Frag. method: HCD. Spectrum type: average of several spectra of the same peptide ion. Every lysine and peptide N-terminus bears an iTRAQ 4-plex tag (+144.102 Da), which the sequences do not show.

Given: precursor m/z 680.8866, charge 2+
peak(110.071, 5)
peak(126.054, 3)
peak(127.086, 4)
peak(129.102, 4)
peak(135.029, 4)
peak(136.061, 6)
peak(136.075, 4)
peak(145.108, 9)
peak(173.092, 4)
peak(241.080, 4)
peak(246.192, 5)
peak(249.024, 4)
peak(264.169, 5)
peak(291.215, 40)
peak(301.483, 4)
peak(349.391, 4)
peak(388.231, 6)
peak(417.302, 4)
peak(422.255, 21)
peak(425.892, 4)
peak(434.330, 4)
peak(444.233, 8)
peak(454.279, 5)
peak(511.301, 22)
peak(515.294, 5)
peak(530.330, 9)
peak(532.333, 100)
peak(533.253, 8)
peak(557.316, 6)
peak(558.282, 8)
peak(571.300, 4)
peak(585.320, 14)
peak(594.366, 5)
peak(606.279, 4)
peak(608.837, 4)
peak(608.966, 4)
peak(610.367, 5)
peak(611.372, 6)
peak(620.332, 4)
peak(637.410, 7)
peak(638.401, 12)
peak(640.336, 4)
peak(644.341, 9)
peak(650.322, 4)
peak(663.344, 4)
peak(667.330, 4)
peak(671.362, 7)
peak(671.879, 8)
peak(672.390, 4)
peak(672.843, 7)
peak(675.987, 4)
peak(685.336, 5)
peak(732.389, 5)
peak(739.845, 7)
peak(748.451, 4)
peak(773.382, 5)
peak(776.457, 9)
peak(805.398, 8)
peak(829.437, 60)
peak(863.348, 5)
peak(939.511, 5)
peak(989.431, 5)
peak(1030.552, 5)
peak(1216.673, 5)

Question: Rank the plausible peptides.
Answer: KDPFYMK
Posterior probability: 0.99
Next best: none found

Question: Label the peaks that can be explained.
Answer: 532.333 -> b2 | 829.437 -> y5 | 291.215 -> y1 | 422.255 -> y2 | 585.320 -> y3 | 776.457 -> b4 | 145.108 -> tag ion | 671.879 -> p-H2O++ | 611.372 -> b3-H2O | 732.389 -> y4 | 939.511 -> b5 | 748.451 -> a4 | 417.302 -> b1 | 672.390 -> p-H2O++ iso1 | 136.075 -> imm. Y

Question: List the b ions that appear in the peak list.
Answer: b1, b2, b4 and b5.

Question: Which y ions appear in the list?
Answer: y1, y2, y3, y4 and y5.

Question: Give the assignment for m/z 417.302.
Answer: At m/z 417.302 the ion is b1, which denotes the first residue (K), charge 1+.